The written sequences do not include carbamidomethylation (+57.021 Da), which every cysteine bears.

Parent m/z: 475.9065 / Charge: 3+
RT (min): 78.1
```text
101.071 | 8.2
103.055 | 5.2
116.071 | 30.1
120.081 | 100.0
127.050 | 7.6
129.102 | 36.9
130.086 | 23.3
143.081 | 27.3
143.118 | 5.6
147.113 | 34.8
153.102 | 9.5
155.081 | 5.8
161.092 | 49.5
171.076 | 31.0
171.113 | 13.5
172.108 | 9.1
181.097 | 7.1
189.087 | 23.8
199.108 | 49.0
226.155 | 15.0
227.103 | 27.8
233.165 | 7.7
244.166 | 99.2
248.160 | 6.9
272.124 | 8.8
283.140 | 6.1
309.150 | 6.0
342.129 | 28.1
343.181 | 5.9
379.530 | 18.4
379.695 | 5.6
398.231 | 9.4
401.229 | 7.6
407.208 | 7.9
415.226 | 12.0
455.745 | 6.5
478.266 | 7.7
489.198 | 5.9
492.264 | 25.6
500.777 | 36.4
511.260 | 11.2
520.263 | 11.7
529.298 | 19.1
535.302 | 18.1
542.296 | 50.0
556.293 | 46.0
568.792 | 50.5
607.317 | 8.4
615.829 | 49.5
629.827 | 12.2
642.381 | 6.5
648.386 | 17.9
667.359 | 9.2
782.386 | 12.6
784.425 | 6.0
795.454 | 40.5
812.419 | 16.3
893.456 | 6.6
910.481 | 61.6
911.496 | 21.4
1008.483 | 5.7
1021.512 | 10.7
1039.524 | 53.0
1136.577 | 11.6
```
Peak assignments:
mz,ion
147.113,y1 +K
248.160,y2 +T
535.302,y4 +RM
648.386,y5 +I
795.454,y6 +F
398.231,y6(2+)
910.481,y7 +D
455.745,y7(2+)
1039.524,y8 +E
520.263,y8(2+)
1136.577,y9 +P
568.792,y9(2+)
379.530,y9(3+)
189.087,b2 +TS
129.102,y1-H2O
130.086,y1-NH3
116.071,y2-NH3(2+)
181.097,y3-H2O(2+)
893.456,y7-NH3
1021.512,y8-H2O
511.260,y8-H2O(2+)
171.076,b2-H2O
272.124,b3-H2O
161.092,a2
171.113,int TP-CO
199.108,int TP
227.103,int PE
342.129,int PED
489.198,int PEDF
120.081,imm. F
Proposed sequence: TSTPEDFIRMTK - 99%
Modified residues: none
Calculated mass: 1424.6970 Da
Precursor error: +0.5 ppm
Observed mass: 1424.698 Da

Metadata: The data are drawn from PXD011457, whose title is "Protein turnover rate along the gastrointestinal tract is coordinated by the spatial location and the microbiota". The material is from Mus musculus. Recorded for this sample: fraction: SAX fraction pH 11. The enzyme used for digestion was trypsin. The technique used to fragment the peptides was HCD.